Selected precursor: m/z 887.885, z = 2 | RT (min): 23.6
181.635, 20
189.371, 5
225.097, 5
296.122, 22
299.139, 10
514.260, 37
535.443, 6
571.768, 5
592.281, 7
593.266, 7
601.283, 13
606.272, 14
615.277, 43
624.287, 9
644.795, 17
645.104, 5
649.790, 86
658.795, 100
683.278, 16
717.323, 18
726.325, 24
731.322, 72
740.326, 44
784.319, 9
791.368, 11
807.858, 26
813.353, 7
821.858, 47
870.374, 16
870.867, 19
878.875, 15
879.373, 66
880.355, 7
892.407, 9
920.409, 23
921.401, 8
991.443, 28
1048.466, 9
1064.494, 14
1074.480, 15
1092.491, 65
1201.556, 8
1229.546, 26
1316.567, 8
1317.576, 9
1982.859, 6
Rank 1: RLEDYNEATHSYYN
How sure: very high, 99%
Next best: none
Elemental formula: C77H107N21O28; Precursor neutral mass: 1773.755 Da; Peptide ends: one end was not made by the enzyme; Residues the ladder does not order: R1-D4, Y5-N6
Labelled peaks:
y2: 296.12
y5: 683.28
y6: 784.32
b4: 514.26
b6: 791.37
b7: 920.41
b8: 991.44
b9: 1092.49
b10: 1229.55
b10²⁺: 615.28
b11²⁺: 658.80
b12²⁺: 740.33
b13²⁺: 821.86
b9-H2O: 1074.48
b10-H2O²⁺: 606.27
b11-H2O²⁺: 649.79
b12-H2O²⁺: 731.32
b13-NH3²⁺: 813.35
a7: 892.41
a9: 1064.49
a10: 1201.56
parent-H2O²⁺: 878.88
parent-NH3²⁺: 879.37
HS internal: 225.10

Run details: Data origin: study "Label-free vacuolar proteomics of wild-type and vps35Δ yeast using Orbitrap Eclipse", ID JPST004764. The sample was obtained from Saccharomyces cerevisiae. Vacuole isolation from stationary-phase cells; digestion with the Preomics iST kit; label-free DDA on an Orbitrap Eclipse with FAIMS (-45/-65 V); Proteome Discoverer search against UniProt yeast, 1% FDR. Sample details: strain: BY4741; material: isolated vacuoles; genotype: vps35 deletion; time: stationary phase. Proteolytic enzyme: trypsin. Measured on Orbitrap Eclipse (HCD).